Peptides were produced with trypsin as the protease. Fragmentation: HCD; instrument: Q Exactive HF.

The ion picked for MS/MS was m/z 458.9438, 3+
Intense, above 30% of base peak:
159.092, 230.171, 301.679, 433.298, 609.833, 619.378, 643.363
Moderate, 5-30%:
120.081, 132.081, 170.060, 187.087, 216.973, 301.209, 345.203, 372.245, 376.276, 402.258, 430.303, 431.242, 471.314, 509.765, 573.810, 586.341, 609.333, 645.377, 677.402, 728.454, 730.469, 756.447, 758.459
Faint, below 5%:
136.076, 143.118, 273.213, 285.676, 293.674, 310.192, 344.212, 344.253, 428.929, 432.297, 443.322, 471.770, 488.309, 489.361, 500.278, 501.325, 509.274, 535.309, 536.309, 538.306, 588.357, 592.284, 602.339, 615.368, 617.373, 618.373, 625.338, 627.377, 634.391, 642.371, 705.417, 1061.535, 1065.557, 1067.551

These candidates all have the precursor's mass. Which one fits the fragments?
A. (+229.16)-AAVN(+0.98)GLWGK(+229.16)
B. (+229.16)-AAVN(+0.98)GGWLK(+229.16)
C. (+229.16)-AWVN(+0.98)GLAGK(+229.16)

Final answer: A, (+229.16)-AAVN(+0.98)GLWGK(+229.16).

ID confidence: 99%
Fragment assignments:
159.092	W immonium
230.171	whole tag
273.213	a1
301.209	b1
301.679	y3-NH3++
310.192	y3++
344.253	a2
372.245	b2
376.276	y1
433.298	y2
443.322	a3
471.314	b3
586.341	b4
615.368	a5
619.378	y3
643.363	b5
728.454	a6
756.447	b6